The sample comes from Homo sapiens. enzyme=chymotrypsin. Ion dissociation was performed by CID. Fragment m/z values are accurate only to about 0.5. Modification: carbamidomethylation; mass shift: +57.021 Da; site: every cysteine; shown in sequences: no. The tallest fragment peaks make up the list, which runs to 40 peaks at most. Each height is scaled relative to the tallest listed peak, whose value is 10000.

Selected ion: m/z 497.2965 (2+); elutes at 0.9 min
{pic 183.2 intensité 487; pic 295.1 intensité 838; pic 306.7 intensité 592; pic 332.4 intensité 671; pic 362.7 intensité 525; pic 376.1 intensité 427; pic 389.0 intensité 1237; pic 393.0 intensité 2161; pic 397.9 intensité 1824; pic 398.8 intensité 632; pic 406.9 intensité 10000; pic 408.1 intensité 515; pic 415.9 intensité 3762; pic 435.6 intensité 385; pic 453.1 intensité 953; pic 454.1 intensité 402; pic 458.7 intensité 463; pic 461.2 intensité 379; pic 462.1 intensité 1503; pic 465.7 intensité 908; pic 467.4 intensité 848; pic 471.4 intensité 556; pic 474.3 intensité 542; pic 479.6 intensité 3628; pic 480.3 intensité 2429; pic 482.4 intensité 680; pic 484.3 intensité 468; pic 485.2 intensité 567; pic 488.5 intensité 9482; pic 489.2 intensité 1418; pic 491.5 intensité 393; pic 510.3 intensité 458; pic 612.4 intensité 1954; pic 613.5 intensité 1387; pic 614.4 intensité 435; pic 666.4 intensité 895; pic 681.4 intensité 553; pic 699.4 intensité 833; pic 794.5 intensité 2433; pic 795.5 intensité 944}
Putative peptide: AQKRKSLY (confidence 0.99)
PTMs: none
Formula: C44H76N14O12
Calculated monoisotopic mass: 992.5767 Da
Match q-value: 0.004
Protein match: Polymeric immunoglobulin receptor (PIGR, P01833)
Residues: 159-166
Species: Homo sapiens
Observed mass: 992.578 Da
Order not fixed by the main ion series: none
What each peak is: 295.1 y2+, 510.3 y4+, 666.4 y5+, 794.5 y6+, 462.1 y7++, 484.3 b4+, 612.4 b5+, 699.4 b6+, 406.9 b7++, 389.0 y6-H2O++, 183.2 b2-NH3+, 681.4 b6-H2O+, 397.9 y6++ or b7-H2O++, 488.5 p-H2O++